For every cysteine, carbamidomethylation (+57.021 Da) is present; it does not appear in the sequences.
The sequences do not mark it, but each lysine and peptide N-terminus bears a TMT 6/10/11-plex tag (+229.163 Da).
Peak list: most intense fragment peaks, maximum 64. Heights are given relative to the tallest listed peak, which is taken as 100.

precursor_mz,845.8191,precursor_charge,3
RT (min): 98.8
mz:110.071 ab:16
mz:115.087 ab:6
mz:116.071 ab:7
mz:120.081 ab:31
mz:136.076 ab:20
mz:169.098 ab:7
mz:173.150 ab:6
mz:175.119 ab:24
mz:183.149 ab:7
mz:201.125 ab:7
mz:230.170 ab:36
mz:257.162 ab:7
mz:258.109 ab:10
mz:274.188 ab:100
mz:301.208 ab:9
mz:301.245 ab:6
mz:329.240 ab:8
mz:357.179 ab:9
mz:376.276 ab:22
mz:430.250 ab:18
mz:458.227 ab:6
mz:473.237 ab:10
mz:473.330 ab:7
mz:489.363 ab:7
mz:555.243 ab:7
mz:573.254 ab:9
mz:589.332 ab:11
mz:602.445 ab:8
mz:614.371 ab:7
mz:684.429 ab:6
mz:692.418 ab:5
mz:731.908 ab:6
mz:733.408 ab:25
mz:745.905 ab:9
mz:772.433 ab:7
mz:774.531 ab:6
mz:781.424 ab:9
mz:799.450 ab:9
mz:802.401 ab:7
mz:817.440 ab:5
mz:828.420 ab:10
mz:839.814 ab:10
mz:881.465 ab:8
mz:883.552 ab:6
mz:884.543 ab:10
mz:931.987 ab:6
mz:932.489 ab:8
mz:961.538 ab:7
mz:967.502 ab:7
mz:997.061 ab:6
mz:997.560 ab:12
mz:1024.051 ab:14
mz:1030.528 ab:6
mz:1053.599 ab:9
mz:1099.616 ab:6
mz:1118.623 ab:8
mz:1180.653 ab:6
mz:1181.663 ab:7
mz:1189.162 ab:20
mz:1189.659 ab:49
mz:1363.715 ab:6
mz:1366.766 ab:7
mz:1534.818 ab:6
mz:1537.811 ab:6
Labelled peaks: y1 376.276, y2 489.363, y3 602.445, y5 774.531, y11 1366.766, y17++ 961.538, y18++ 997.061, y19++ 1053.599, b1 301.208, b2 430.250, b4 614.371, b6 799.450, prec-H2O+++ 839.814, tag ion 230.170, y18++ M+1 997.560
Candidate: AEIAGQLGSIGLEAAETALIK with a sodium ion in place of a proton (+21.982 Da); the site is not settled
Confidence: very likely, 90%

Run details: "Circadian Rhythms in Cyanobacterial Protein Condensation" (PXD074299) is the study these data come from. The biological source of the sample is Synechococcus elongatus PCC 7942 = FACHB-805. The proteins underwent trypsin digestion. Precursors were fragmented using HCD; instrument: Orbitrap Fusion Lumos.